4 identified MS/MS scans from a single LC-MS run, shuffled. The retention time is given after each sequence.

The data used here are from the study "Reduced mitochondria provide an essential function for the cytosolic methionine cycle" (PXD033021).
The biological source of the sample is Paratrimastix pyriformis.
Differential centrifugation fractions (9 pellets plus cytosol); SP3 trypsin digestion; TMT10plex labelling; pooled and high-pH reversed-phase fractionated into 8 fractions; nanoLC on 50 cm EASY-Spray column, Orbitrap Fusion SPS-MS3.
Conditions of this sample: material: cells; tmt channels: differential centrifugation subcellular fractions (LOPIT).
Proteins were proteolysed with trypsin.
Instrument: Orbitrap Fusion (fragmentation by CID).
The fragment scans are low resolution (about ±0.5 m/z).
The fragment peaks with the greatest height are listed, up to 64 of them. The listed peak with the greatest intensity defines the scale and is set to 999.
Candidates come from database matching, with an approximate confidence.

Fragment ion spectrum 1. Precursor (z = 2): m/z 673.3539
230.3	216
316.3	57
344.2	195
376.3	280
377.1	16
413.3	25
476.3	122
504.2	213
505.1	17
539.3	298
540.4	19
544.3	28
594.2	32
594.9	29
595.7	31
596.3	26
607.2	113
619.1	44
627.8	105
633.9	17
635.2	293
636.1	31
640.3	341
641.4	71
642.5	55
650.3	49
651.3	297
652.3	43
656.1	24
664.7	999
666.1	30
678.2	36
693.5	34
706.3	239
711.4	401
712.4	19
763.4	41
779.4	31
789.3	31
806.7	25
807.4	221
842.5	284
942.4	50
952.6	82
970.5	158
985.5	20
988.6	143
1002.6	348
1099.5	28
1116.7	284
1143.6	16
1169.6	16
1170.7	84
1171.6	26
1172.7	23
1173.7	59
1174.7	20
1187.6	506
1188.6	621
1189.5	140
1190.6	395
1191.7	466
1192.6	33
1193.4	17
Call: [+229.1629]-NC[+57.0215]MATYK[+229.1629]
How sure: near certain, 99%
Not ruled out: none close
Peak identities:
| m/z | ion |
|---|---|
| 664.7 | precursor-H2O++ |
| 711.4 | y4+ |
| 1002.6 | y6+ |
| 640.3 | y3+ |
| 539.3 | y2+ |
| 635.2 | b3+ |
| 842.5 | y5+ |
| 376.3 | y1+ |
| 706.3 | b4+ |
| 807.4 | b5+ |
| 504.2 | b2+ |
| 344.2 | b1+ |
| 970.5 | b6+ |
| 476.3 | a2+ |
| 607.2 | a3+ |
| 641.4 | y3+ M+1 |
| 316.3 | a1+ |
| 942.4 | a6+ |
| 678.2 | a4+ |
| 693.5 | y4-H2O+ |
| 636.1 | b3+ M+1 |
| 789.3 | b5-H2O+ |
| 779.4 | a5+ |
| 712.4 | y4+ M+1 |
| 540.4 | y2+ M+1 |
| 505.1 | b2+ M+1 |
| 377.1 | y1+ M+1 |
RT: 60.2 min

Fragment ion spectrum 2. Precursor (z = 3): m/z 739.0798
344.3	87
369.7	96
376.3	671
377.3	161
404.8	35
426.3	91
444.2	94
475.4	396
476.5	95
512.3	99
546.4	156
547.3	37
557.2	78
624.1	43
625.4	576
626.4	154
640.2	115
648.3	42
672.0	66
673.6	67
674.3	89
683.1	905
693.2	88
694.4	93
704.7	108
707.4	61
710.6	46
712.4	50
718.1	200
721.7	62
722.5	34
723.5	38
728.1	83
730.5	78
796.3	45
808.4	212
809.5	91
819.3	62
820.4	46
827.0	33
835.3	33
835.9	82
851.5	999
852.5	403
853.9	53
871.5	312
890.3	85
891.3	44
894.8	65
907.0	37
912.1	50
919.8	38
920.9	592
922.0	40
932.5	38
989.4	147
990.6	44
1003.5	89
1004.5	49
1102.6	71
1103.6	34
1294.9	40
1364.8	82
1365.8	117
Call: [+229.1629]-NPAIILPC[+57.0215]ADLDM[+15.9949]AVK[+229.1629]
How sure: near certain, 99%
Not ruled out: none close
Peak identities:
| m/z | ion |
|---|---|
| 851.5 | b6+ |
| 683.1 | y10++ |
| 376.3 | y1+ |
| 920.9 | b15++ |
| 625.4 | b4+ |
| 475.4 | y2+ |
| 808.4 | y5+ |
| 377.3 | y1+ M+1 |
| 546.4 | y3+ |
| 626.4 | b4+ M+1 |
| 704.7 | b11++ |
| 512.3 | b3+ |
| 369.7 | b5++ |
| 476.5 | y2+ M+1 |
| 809.5 | y5+ M+1 |
| 426.3 | b6++ |
| 344.3 | b1+ |
| 835.9 | b13++ |
| 730.5 | y11-H2O++ |
| 547.3 | y3+ M+1 |
| 404.8 | y5++ |
RT: 129.8 min

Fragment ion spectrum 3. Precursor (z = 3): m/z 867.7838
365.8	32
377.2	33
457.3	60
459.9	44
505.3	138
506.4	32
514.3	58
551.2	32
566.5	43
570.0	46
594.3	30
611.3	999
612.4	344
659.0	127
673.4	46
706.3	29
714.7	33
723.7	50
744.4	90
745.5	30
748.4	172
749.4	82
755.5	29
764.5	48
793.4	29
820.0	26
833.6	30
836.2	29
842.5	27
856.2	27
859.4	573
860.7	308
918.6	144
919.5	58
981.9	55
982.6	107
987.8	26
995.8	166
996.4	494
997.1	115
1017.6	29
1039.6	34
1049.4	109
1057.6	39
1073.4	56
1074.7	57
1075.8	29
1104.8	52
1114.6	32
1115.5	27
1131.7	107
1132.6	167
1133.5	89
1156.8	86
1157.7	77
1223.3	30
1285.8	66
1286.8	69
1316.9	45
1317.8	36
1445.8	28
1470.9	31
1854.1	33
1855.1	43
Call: [+229.1629]-FQPAADPTVEGQGGVGLHPGPAGGR
How sure: near certain, 99%
Not ruled out: none close
Peak identities:
| m/z | ion |
|---|---|
| 611.3 | y7+ |
| 859.4 | b6+ |
| 996.4 | b18++ |
| 612.4 | y7+ M+1 |
| 748.4 | y8+ |
| 918.6 | y10+ |
| 505.3 | b2+ |
| 659.0 | y15++ |
| 1049.4 | y23++ |
| 1131.7 | y13+ |
| 744.4 | b5+ |
| 1156.8 | b9+ |
| 749.4 | y8+ M+1 |
| 1157.7 | b9+ M+1 |
| 457.3 | y5+ |
| 919.5 | y10+ M+1 |
| 514.3 | y6+ |
| 1074.7 | y12+ |
| 673.4 | b4+ |
| 459.9 | y10++ |
| 566.5 | y13++ |
| 1855.1 | b17+ M+1 |
| 1057.6 | b8+ |
| 1039.6 | b8-H2O+ |
| 1854.1 | b17+ |
| 377.2 | b1+ |
| 506.4 | b2+ M+1 |
| 1114.6 | y13-NH3+ |
| 1470.9 | b12+ |
| 833.6 | b15-H2O++ |
| 594.3 | y7-NH3+ |
| 745.5 | b5+ M+1 |
| 1075.8 | y12+ M+1 |
| 1017.6 | y11+ |
| 755.5 | b13-H2O++ |
| 1445.8 | y16+ |
| 1115.5 | y13-NH3+ M+1 |
RT: 86.8 min

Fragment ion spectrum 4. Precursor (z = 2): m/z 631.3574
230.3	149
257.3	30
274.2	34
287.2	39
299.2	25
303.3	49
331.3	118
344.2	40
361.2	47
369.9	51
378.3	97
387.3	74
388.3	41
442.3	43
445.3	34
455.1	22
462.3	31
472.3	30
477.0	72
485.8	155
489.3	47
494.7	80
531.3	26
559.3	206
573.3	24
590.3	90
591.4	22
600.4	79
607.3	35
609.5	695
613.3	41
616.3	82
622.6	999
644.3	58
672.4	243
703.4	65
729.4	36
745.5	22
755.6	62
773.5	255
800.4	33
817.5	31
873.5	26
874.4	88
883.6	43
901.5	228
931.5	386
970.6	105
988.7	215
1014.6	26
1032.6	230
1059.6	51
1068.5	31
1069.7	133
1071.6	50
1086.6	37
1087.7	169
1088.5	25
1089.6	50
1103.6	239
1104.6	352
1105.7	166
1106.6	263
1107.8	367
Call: [+229.1629]-TGGNLTQSVR
How sure: near certain, 99%
Not ruled out: none close
Peak identities:
| m/z | ion |
|---|---|
| 622.6 | precursor-H2O++ |
| 931.5 | y9+ |
| 773.5 | b6+ |
| 672.4 | b5+ |
| 901.5 | b7+ |
| 559.3 | b4+ |
| 1087.7 | b9+ |
| 1069.7 | b9-H2O+ |
| 331.3 | b1+ |
| 970.6 | b8-H2O+ |
| 590.3 | y5+ |
| 874.4 | y8+ |
| 703.4 | y6+ |
| 1059.6 | a9+ |
| 303.3 | a1+ |
| 489.3 | y4+ |
| 361.2 | y3+ |
| 883.6 | b7-H2O+ |
| 344.2 | y3-NH3+ |
| 445.3 | b3+ |
| 274.2 | y2+ |
| 800.4 | y7-NH3+ |
| 817.5 | y7+ |
| 472.3 | y4-NH3+ |
| 873.5 | a7+ |
| 531.3 | a4+ |
| 1088.5 | b9+ M+1 |
| 573.3 | y5-NH3+ |
| 591.4 | y5+ M+1 |
RT: 49.7 min